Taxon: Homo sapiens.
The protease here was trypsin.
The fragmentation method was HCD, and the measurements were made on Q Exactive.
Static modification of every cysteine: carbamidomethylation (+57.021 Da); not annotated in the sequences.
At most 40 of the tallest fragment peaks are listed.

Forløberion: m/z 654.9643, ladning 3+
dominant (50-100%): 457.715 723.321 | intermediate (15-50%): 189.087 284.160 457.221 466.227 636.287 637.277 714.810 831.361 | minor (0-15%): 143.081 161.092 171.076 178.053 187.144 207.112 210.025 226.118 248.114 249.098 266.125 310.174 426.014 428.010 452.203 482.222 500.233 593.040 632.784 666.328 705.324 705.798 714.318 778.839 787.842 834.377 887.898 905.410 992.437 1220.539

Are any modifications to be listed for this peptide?
No, none.

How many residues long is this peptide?
The peptide has 18 residues.

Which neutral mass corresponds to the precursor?
1961.871 Da, calculated as (m/z − 1.00728) × 3.

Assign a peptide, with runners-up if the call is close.
- STLSEPQNNSAEGNSHKY (prob. 0.99)

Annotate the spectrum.
161.092 -> a2, 171.076 -> b2-H2O, 189.087 -> b2, 226.118 -> internal PQ, 284.160 -> b3-H2O, 310.174 -> y2, 500.233 -> b5-H2O, 705.324 -> y6, 714.318 -> y13-H2O^2, 714.810 -> y13-NH3^2, 723.321 -> y13^2, 778.839 -> y14-H2O^2, 787.842 -> y14^2, 831.361 -> y15^2, 834.377 -> y7, 887.898 -> y16^2, 905.410 -> y8, 992.437 -> y9, 1220.539 -> y11

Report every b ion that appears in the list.
b2.

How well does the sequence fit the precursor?
The m/z calculates to 654.9644, so the error is -0.2 ppm.

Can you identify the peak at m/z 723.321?
The peak at m/z 723.321 is assigned to y13^2, which represents the last 13 residues (PQNNSAEGNSHKY), charge 2+.